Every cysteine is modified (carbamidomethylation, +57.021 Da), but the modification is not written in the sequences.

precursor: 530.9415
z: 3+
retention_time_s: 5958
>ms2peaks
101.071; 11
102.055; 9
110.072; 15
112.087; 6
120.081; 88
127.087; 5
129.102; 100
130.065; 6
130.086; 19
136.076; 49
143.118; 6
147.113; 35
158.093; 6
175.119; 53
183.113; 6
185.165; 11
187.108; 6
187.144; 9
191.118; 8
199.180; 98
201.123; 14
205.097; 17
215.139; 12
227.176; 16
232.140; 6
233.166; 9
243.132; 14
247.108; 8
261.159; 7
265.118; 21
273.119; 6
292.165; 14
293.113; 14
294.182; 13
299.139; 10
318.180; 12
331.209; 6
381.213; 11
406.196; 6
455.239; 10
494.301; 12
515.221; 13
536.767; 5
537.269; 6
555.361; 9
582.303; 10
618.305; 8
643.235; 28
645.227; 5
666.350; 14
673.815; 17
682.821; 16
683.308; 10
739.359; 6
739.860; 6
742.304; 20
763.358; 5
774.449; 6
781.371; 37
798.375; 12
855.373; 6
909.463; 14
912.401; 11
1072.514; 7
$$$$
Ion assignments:
y(1) +K: 147.113
y(2) +F: 294.182
y(3) +S: 381.213
y(4) +L: 494.301
y(6) +GD: 666.350
y(7) +N(deam): 781.371
y(8) +K: 909.463
y(8)++: 455.239
y(9) +Y: 1072.514
y(9)++: 536.767
y(10)++ +Y: 618.305
y(11)++ +E: 682.821
y(12)++ +I: 739.359
b(2) +LI: 227.176
y(1)-H2O: 129.102
y(1)-NH3: 130.086
y(7)-H2O: 763.358
y(11)-H2O++: 673.815
a(2): 199.180
internal LS-H2O: 183.113
internal LS: 201.123
internal IE-CO: 215.139
internal IE: 243.132
internal EY-CO: 265.118
internal YK: 292.165
internal EY: 293.113
internal IEY: 406.196
immonium E: 102.055
immonium F: 120.081
immonium Y: 136.076
y(9)++ isotope: 537.269
y(12)++ isotope: 739.860
Plausible peptides:
- LIEYYKN(deam)GDLSFK [0.99]
Calculated monoisotopic mass: 1589.7977 Da; Precursor error: +3.1 ppm; Cleavages seen: 11 of 12; From protein: Glucosamine-6-phosphate deaminase 1 (GNPDA1, P46926); Position in protein: 52-64; Organism: Homo sapiens

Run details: Sample source (organism): Homo sapiens. Sample details: strain: primary erythroid progenitor (CFU-E) cells; material: whole cell lysate; clinical group: healthy donor; treatment: unstimulated, growth factor deprived; method: label-free LC-MS/MS, Q Exactive. The protein sample was treated with trypsin for digestion. The fragmentation method was HCD.